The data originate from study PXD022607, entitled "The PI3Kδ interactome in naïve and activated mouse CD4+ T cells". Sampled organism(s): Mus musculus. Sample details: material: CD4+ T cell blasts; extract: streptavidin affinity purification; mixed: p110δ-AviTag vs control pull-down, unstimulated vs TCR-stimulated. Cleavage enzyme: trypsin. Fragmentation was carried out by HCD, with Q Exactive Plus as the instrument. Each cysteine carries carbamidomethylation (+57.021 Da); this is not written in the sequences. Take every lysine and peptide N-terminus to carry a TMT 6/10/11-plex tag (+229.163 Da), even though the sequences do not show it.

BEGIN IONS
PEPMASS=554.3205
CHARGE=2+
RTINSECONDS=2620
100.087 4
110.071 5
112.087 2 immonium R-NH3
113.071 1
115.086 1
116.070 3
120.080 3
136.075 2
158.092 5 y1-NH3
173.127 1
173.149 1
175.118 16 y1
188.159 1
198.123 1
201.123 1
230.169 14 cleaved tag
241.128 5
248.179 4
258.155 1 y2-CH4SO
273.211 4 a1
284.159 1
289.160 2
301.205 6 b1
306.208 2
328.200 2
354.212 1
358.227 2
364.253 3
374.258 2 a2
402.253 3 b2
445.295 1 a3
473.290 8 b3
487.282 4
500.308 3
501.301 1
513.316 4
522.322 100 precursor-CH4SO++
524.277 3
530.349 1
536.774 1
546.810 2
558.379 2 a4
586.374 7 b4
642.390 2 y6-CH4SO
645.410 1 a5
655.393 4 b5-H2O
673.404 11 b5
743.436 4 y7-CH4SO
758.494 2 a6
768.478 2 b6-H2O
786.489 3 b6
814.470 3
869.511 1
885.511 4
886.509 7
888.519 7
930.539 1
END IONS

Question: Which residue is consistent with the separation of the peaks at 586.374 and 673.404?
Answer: Peak-to-peak difference 87.030; matches serine (S), residue mass 87.032.

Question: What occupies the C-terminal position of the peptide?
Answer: Arginine, symbol R.

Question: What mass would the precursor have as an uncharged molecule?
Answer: It is 1106.626 Da, since (m/z − 1.00728) × 2 gives that value.

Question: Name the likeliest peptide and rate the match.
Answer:
  ATAISLM(+15.99)R: 99%